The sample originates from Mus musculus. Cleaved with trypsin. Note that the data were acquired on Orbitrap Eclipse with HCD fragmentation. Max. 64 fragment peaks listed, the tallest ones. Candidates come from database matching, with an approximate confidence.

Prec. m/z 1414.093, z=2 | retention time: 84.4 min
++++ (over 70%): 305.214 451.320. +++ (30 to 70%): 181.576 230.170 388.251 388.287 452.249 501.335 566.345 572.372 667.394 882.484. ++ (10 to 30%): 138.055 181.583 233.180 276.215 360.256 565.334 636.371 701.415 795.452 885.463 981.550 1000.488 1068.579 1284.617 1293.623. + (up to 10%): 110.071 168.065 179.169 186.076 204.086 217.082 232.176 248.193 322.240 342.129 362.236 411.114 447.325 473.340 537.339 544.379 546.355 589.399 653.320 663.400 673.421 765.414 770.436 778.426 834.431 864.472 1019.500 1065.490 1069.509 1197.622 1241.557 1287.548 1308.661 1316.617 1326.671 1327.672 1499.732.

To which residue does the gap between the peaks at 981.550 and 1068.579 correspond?
Delta = 87.029; match: serine (S) (residue mass 87.032).

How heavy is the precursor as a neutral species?
2826.171 Da, which is the difference m/z − 1.00728 multiplied by 2.

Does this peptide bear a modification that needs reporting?
Yes, modified as follows: a TMTpro tag on the N-terminus, oxidation on M1, phosphorylation on S5, phosphorylation on S8 and a TMTpro tag on K19.

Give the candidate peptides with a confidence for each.
(+304.21)-M(+15.99)LAES(+79.97)DDS(+79.97)GDEESVSQTDK(+304.21)
Confidence: firm

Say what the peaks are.
mz,ion
305.21,whole tag
451.32,y1
452.25,b1
501.34,b2-CH4SO
537.34,a2
565.33,b2
566.35,y2
572.37,b3-CH4SO
636.37,b3
667.39,y3
701.42,b4-CH4SO
765.41,b4
778.43,y4-NH3
795.45,y4
834.43,b5-H3PO4
864.47,y5-H2O
882.48,y5
981.55,y6
1068.58,y7
1197.62,y8
1308.66,y9-H2O
1326.67,y9
1327.67,y9 isotope